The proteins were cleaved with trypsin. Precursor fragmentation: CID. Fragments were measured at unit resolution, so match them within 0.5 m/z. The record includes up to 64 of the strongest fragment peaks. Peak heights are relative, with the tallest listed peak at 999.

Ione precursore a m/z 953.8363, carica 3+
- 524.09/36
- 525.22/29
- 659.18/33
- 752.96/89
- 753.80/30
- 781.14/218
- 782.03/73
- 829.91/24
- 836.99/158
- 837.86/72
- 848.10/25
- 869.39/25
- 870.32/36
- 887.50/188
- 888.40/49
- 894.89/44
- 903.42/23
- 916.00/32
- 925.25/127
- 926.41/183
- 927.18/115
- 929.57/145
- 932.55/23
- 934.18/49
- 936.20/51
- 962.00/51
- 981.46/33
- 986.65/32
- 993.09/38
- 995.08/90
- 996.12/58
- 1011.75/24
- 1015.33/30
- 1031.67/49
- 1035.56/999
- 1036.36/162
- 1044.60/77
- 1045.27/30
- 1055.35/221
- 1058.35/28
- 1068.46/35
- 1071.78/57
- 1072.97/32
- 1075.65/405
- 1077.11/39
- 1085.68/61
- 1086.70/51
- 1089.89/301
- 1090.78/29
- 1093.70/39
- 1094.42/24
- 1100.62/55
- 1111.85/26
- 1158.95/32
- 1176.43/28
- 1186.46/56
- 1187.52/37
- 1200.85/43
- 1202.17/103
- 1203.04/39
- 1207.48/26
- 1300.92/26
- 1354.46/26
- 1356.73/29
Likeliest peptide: LSAAISEVVSQTPAPSTHAAAPLPGTEQK as its M+1 isotope
Confidence in the match: 90%
Mods: none | Theoretical neutral mass: 2857.4822 Da | Intensity explained: 18% | Cleavages seen: 8 of 28
Marked peaks:
- 869.39: y8
- 752.96: y15++
- 836.99: y17++
- 887.50: y18++
- 995.08: y20++
- 1202.17: y24++
- 1085.68: b11
- 1100.62: b23++
- 1356.73: b28++
- 929.57: a10
- 1086.70: b11 isotope